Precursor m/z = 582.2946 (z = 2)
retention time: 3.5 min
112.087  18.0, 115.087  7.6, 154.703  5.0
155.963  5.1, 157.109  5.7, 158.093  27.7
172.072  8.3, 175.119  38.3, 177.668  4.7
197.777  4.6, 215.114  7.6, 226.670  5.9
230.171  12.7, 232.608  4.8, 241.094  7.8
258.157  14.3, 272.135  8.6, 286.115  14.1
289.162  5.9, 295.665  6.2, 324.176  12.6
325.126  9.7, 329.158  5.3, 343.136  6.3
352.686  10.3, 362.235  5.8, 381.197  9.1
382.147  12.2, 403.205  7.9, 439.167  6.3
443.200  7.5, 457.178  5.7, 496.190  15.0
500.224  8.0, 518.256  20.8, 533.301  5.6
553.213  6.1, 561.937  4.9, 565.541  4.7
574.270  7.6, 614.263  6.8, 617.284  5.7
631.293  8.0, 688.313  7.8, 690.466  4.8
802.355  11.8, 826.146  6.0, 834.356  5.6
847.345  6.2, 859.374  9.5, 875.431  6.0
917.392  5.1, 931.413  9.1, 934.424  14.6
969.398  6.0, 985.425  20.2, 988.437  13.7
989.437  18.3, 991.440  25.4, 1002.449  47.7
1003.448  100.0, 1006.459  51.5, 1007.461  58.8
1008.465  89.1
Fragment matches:
m/z 175.119: y1 +R
m/z 289.162: y3 +GG
m/z 403.205: y5 +GG
m/z 574.270: y8 +GGG
m/z 631.293: y9 +G
m/z 688.313: y10 +G
m/z 802.355: y12 +GG
m/z 362.235: b1 +(tmtpro)-G
m/z 533.301: b4 +GGG
m/z 875.431: b10
m/z 157.109: y1-H2O
m/z 158.093: y1-NH3
m/z 215.114: y2-NH3
m/z 272.135: y3-NH3
m/z 329.158: y4-NH3
m/z 443.200: y6-NH3
m/z 500.224: y7-NH3
m/z 614.263: y9-NH3
m/z 112.087: R-NH3 immonium
Possible peptides:
  (tmtpro)-GGGGGGGGGGGGR (prob. 99%)
PTMs: a TMTpro tag on the N-terminus | Formula: C38[13C]7H75N17[15N]2O17 | Error: -1.5 ppm | Matched intensity: 22% | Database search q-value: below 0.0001

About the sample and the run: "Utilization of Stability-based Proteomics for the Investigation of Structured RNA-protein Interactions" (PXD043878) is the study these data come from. Sample species: Homo sapiens. Conditions of this sample: strain: LNCaP; material: nuclear lysate. Protein digestion was performed with trypsin. Instrument = Orbitrap Exploris 480; fragmentation = HCD.